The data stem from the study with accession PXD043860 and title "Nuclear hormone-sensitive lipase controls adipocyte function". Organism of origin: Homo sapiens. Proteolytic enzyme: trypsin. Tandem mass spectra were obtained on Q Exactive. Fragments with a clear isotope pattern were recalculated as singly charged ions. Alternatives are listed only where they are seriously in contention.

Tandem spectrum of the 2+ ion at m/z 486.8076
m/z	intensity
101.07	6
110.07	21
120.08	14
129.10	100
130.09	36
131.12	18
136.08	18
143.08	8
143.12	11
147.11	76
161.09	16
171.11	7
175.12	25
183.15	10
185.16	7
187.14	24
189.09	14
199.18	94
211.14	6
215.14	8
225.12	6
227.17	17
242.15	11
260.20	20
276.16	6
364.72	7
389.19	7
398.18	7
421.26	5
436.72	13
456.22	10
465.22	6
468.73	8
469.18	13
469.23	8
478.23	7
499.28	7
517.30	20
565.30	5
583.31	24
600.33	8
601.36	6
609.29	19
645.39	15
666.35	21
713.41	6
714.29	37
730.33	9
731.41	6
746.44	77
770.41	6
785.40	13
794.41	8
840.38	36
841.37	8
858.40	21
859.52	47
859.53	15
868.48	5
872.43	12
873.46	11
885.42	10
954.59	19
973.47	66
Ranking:
1. LLTKEQLK | almost certain
Modifications: none | Chemical formula: C44H81N11O13 | Error: -0.9 ppm | Bond coverage: 6 of 7 | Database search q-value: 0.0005 | Protein match: Serpin H1 (SERPINH1, P50454) | Observed mass: 971.601 Da | Order taken from the database: E5-Q6
Ion assignments: 101.07 = Imm-Q; 129.10 = y1-H2O; 130.09 = y1-NH3; 147.11 = y1; 199.18 = a2; 227.17 = b2; 260.20 = y2; 364.72 = y6-H2O²⁺; 421.26 = y7-H2O²⁺; 499.28 = y4-H2O; 517.30 = y4; 645.39 = y5; 746.44 = y6; 859.52 = y7